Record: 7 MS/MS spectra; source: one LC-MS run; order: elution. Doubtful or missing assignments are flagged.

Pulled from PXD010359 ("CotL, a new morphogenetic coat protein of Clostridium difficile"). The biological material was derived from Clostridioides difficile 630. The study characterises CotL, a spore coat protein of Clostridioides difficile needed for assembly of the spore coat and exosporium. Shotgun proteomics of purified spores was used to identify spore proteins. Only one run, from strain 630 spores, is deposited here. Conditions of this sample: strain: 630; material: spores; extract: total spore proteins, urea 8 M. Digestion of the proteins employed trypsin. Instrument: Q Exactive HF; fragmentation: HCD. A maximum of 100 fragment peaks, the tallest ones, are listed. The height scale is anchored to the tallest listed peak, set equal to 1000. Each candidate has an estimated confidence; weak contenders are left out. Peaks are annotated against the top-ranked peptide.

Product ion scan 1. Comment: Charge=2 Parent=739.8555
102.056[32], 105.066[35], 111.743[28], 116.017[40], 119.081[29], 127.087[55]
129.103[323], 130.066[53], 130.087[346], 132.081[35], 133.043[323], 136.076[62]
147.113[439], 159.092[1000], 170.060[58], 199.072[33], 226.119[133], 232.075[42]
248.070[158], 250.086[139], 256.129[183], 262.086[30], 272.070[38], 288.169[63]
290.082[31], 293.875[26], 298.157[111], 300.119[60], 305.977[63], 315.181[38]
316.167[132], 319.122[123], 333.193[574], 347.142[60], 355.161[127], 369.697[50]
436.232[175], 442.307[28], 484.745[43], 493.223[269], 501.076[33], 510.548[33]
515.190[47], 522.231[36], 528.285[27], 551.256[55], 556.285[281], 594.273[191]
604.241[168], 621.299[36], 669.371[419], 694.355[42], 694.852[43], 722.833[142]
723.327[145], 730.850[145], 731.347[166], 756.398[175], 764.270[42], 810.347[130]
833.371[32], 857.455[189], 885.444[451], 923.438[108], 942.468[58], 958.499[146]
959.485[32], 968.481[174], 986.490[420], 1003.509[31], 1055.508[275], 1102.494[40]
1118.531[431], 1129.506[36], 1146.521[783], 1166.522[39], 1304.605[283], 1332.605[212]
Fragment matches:
mz,ion
102.06,E immonium
129.10,y1-H2O
130.09,y1-NH3
133.04,C(cam) immonium
147.11,y1
159.09,W immonium
262.09,TC(+57.02) internal
315.18,y2-H2O
316.17,y2-NH3
333.19,y2
369.70,b6-H2O++
484.75,b8-H2O++
493.22,y3
556.29,b4
594.27,y4
669.37,b5
730.85,precursor-H2O++
731.35,precursor-NH3++
756.40,b6
810.35,y6
857.46,a7
885.44,b7
923.44,y7
958.50,a8
968.48,b8-H2O
986.49,b8
1118.53,a9
1129.51,b9-NH3
1146.52,b9
1166.52,y9
1304.61,a10
1332.61,b10
Matches:
1. (+57.02)-RVNEISETC(+57.02)WK (confidence 0.55)
Observed mass: 1477.696 Da

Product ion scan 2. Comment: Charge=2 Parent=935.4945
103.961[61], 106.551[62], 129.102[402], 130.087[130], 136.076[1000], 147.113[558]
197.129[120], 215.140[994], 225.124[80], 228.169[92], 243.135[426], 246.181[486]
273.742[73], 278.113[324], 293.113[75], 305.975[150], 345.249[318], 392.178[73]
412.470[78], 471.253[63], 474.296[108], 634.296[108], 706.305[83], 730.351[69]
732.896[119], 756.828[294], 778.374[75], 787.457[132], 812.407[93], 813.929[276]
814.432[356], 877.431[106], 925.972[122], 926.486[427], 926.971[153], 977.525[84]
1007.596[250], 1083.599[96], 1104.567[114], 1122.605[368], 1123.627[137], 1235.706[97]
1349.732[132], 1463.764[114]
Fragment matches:
mz,ion
129.10,y1-H2O
130.09,y1-NH3
136.08,Y immonium
147.11,y1
215.14,a2
225.12,b2-H2O
228.17,y2-H2O
243.14,b2
246.18,y2
278.11,YN internal
293.11,YE internal
345.25,y3
471.25,NLDK internal
474.30,y4
730.35,b6-NH3
812.41,b13++
813.93,y13++
814.43,y13++ iso1
925.97,precursor-H2O++
926.49,precursor-NH3++
1007.60,y8
1122.61,y9
1235.71,y10
1349.73,y11
1463.76,y12
Matches:
1. EIYNNLDKNKYEVVK picked at isotope +1 (confidence 0.99)
Chemical formula: C84H133N21O27 | Monoisotopic mass: 1867.9680 Da | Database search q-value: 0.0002 | Observed mass: 1868.974 Da (M+1 peak)

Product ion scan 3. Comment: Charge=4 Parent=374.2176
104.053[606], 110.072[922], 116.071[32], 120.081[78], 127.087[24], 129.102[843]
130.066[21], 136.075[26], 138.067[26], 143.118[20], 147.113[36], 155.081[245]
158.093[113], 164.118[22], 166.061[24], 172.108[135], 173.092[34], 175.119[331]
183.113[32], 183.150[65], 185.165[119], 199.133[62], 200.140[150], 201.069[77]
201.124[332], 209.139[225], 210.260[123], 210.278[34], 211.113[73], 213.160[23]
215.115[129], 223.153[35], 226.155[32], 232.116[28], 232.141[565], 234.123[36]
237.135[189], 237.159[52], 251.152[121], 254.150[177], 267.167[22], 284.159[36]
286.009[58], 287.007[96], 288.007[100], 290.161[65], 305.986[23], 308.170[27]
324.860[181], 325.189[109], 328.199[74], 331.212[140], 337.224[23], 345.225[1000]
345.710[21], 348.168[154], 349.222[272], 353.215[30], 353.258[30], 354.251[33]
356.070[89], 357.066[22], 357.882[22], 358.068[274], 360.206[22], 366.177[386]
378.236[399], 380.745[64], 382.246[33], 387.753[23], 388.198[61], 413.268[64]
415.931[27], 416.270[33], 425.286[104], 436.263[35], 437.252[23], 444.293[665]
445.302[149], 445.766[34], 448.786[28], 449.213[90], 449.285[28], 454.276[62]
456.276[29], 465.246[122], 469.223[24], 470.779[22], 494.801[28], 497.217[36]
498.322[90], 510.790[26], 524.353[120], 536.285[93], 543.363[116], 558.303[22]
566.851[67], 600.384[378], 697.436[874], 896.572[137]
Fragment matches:
mz,ion
104.05,M immonium
110.07,H immonium
127.09,PG-CO internal
155.08,PG internal
158.09,y1-NH3
175.12,y1
185.17,VI-CO internal
200.14,AK internal
209.14,HV-CO internal
213.16,VI internal
215.12,y2-NH3
223.15,LH-CO internal
226.16,KP internal
232.14,y2
237.14,HV internal
251.15,LH internal
254.15,PGV internal
308.17,HVA internal
328.20,y3-NH3
345.23,y3
349.22,y7++
366.18,DLH internal
378.24,y11+++
382.25,KPGV internal
413.27,y8++
415.93,y12+++
416.27,y12+++ iso1
444.29,y4
448.79,y9++
449.29,y9++ iso1
454.28,y13+++
465.25,DLHV internal
469.22,a4
497.22,b4
498.32,y10++
543.36,y5
566.85,y11++
600.38,y6
697.44,y7
896.57,y9
Matches:
1. MDLHVAKPGVVIGR picked at isotope +2 (confidence 0.99)
Chemical formula: C66H114N20O17S | Monoisotopic mass: 1490.8392 Da | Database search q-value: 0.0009 | Observed mass: 1492.841 Da (M+2 peak)

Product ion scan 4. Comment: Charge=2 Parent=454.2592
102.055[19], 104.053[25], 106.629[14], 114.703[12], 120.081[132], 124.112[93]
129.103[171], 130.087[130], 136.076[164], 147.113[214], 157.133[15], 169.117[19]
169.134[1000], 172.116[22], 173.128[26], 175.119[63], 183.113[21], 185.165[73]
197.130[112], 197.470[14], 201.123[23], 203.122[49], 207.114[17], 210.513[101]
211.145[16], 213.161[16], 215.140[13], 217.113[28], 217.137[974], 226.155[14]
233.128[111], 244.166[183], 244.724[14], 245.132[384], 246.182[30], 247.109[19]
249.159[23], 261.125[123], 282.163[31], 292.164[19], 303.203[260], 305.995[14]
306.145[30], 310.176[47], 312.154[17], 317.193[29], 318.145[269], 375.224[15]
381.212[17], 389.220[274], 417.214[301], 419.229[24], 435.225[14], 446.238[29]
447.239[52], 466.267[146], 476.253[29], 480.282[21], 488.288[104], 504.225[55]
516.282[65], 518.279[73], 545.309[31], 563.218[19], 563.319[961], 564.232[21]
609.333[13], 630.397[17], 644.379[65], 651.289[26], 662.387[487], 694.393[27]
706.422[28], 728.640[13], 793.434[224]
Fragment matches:
mz,ion
104.05,M immonium
129.10,y1-H2O
130.09,y1-NH3
136.08,Y immonium
147.11,y1
169.13,VP-CO internal
197.13,VP internal
217.14,a2
233.13,PY-CO internal
245.13,b2
246.18,y2
261.13,PY internal
282.16,y5++
303.20,y3
318.15,PYG internal
417.21,VPYG internal
466.27,y4
563.32,y5
662.39,y6
793.43,y7
Matches:
1. IMVPYGVK picked at isotope +1 (confidence 0.99)
Chemical formula: C43H71N9O10S | Monoisotopic mass: 905.5045 Da | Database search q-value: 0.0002 | Observed mass: 906.504 Da (M+1 peak)

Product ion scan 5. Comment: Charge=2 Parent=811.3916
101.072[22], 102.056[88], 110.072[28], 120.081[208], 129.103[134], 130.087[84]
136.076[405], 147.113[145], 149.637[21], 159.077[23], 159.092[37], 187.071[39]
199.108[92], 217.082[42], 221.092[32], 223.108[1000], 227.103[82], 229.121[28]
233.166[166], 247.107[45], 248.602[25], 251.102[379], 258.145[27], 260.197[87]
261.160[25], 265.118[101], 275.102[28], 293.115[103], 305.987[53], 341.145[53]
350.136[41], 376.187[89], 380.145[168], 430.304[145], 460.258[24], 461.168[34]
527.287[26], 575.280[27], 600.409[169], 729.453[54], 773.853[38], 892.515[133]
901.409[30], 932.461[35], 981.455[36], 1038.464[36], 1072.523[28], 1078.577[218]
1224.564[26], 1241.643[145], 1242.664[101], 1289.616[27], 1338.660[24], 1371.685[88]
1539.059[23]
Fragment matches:
mz,ion
102.06,E immonium
129.10,y1-H2O
130.09,y1-NH3
136.08,Y immonium
147.11,y1
159.08,GE-CO internal
187.07,GE internal
221.09,YG internal
223.11,a2
251.10,b2
260.20,y2
265.12,YE-CO internal
275.10,YE-H2O internal
293.12,YE internal
350.14,EYG internal
380.15,b3
430.30,y4
600.41,y6
729.45,y7
892.52,y8
1078.58,y10
1241.64,y11
Matches:
1. SYEYGEYEGLGLIK picked at isotope +1 (confidence 0.99)
Chemical formula: C75H109N15O25 | Monoisotopic mass: 1619.7719 Da | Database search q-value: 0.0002 | Observed mass: 1620.769 Da (M+1 peak)

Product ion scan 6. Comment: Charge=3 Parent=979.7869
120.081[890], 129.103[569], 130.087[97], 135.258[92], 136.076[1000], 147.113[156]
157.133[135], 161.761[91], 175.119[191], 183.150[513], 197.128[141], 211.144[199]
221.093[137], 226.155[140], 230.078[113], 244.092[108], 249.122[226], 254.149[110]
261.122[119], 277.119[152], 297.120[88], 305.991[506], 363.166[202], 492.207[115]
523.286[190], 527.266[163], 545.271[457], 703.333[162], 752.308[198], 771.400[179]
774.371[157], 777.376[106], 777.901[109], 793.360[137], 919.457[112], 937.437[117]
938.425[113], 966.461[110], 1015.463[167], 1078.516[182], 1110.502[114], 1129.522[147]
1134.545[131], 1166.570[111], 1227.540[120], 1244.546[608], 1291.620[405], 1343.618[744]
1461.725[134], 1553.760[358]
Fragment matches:
mz,ion
120.08,F immonium
129.10,y1-H2O
130.09,y1-NH3
136.08,Y immonium
147.11,y1
183.15,PI-CO internal
211.14,PI internal
230.08,DN internal
244.09,NE internal
249.12,FT internal
363.17,b4
523.29,y4
545.27,b6-H2O
771.40,y6
777.38,y13++
1015.46,y8
1129.52,y9
1227.54,y10-NH3
1244.55,y10
1343.62,y11
1553.76,y13
Matches:
1. GGFTTVIC(+57.02)M(+15.99)ANTNPIVDNEDTFNYVK picked at isotope +1 (confidence 0.85)
Chemical formula: C127H194N32O44S2 | Monoisotopic mass: 2935.3368 Da | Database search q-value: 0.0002 | Observed mass: 2936.339 Da (M+1 peak)

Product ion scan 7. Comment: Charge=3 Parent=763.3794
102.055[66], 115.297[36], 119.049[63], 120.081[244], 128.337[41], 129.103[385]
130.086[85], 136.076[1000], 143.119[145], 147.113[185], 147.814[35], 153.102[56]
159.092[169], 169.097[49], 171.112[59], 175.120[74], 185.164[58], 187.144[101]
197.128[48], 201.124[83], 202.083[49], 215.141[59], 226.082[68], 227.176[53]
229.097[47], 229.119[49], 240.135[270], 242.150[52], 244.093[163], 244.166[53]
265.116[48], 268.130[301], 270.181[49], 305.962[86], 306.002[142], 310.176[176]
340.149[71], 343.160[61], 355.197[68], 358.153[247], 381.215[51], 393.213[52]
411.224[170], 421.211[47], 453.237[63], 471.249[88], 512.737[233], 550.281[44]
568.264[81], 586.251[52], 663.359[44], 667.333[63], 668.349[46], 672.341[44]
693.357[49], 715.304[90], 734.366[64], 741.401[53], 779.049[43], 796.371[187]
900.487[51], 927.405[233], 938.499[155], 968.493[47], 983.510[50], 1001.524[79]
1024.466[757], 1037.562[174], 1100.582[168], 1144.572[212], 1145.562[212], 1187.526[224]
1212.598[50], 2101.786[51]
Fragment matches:
mz,ion
102.06,a1
120.08,F immonium
129.10,y1-H2O
130.09,y1-NH3
136.08,Y immonium
143.12,IG-CO internal
147.11,y1
171.11,IG internal
201.12,SI internal
229.12,EV internal
240.14,b2-H2O
310.18,y2
355.20,PSIG internal
421.21,y3-H2O
512.74,y8++
568.26,y4
586.25,PMEVE internal
667.33,y5
672.34,b12-NH3++
741.40,b7-H2O
796.37,y6
927.41,y7
983.51,b9-H2O
1001.52,b9
1024.47,y8
1100.58,b10
1187.53,y9
Matches:
1. EKFPSIGIEVYPMEVEEYK picked at isotope +1 (confidence 0.99)
Chemical formula: C106H159N21O33S | Monoisotopic mass: 2286.1130 Da | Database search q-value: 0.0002 | Observed mass: 2287.116 Da (M+1 peak)